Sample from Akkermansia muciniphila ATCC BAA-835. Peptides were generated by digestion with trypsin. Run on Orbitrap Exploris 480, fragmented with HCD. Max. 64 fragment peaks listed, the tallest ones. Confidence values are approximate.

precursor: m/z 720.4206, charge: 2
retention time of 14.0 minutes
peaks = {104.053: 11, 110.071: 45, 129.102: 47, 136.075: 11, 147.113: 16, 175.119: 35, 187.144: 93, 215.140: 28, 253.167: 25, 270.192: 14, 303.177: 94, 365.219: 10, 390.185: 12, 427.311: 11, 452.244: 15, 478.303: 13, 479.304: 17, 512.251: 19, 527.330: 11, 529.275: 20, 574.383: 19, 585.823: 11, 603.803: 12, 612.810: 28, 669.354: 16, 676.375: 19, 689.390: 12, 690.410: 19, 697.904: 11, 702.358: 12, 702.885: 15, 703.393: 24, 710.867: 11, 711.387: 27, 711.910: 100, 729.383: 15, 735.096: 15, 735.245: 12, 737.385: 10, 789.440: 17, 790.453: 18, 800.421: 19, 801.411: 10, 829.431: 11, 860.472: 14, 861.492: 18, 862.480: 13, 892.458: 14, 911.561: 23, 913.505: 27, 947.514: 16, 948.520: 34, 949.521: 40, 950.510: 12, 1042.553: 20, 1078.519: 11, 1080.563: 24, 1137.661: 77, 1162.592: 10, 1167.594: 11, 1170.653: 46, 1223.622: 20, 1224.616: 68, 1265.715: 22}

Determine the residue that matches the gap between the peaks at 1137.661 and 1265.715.
The two peaks differ by 128.054; this matches glutamine (Q), residue mass 128.059.

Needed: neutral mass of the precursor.
1438.827 Da = 2 × (m/z − 1.00728).

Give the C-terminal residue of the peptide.
R (arginine).

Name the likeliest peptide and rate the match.
- LRKELASLPEQR [secure, 99%]

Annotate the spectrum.
  175.119 y1
  253.167 b2-NH3
  270.192 b2
  303.177 y2
  512.251 y4-NH3
  527.330 b4
  529.275 y4
  585.823 y10++
  711.387 y6-H2O
  711.910 p-NH3++
  729.383 y6
  800.421 y7
  911.561 b8
  913.505 y8
  1042.553 y9
  1137.661 b10
  1170.653 y10
  1265.715 b11

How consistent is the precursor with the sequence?
The mass error is +0.7 ppm, as the calculated m/z is 720.4201.